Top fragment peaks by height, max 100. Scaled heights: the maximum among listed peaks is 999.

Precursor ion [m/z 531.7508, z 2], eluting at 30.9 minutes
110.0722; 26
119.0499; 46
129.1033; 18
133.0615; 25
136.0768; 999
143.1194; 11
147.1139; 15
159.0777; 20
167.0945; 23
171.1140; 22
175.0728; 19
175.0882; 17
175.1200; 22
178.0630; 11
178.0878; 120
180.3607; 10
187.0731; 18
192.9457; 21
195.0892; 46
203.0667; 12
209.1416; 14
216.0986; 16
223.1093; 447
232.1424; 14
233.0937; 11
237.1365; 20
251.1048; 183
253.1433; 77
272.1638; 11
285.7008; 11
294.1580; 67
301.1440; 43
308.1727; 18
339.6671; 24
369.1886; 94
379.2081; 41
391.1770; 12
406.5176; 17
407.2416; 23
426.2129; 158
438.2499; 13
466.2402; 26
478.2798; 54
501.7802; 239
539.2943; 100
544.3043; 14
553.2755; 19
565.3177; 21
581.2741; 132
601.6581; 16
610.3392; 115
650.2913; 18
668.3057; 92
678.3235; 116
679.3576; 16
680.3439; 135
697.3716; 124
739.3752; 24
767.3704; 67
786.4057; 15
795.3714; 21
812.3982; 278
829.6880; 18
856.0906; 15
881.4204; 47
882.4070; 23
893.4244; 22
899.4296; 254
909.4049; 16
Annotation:
* 133.0615 = y1
* 369.1886 = y3
* 426.2129 = y4
* 539.2943 = y5
* 610.3392 = y6
* 697.3716 = y7
* 812.3982 = y8
* 899.4296 = y9
* 251.1048 = b2
* 679.3576 = y7-H2O
* 680.3439 = y7-NH3
* 795.3714 = y8-NH3
* 881.4204 = y9-H2O
* 882.4070 = y9-NH3
* 233.0937 = b2-H2O
* 223.1093 = a2
* 143.1194 = int LG-CO
* 159.0777 = int SA
* 167.0945 = int GH-CO
* 171.1140 = int LG
* 175.0728 = int SN[+0.9840]-CO
* 195.0892 = int GH
* 203.0667 = int SN[+0.9840]
* 209.1416 = int HV-CO
* 237.1365 = int HV
* 272.1638 = int SAL
* 294.1580 = int GHV
* 308.1727 = int LGH
* 407.2416 = int LGHV
* 110.0722 = immonium H
* 136.0768 = immonium Y
Hits:
#1 YSN[+0.9840]SALGHVN	99%
Formula: C45H67N13O17; Calculated mass: 1061.4778 Da; Precursor error: +8.7 ppm; Share of listed intensity explained: 69%; Measured neutral mass: 1061.487 Da; Residues the ladder does not order: H8-V9

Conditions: The origin of the sample is Homo sapiens. The spectra were recorded with HCD fragmentation.